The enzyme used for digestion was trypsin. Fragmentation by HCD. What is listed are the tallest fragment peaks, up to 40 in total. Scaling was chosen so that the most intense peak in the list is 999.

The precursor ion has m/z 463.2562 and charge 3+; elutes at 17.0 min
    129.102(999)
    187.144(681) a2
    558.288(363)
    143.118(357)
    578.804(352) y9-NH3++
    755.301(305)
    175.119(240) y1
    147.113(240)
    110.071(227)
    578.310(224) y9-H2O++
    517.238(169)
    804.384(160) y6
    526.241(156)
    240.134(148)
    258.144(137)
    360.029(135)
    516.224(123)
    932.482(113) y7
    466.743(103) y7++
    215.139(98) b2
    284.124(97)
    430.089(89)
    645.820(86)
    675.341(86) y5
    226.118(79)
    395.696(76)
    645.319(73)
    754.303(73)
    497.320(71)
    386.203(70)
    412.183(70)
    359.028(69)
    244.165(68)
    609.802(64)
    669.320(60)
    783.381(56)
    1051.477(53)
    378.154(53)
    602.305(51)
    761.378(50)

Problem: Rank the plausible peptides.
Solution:
1. TLQLKEEENKR, 99%

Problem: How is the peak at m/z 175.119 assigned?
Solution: What appears at m/z 175.119 is y1, namely the last residue (R), charge 1+.

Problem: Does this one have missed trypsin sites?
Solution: 2 skipped, after K5 and K10.

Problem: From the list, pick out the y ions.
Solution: y1, y5, y6 and y7.

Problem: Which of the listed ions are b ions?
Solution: b2.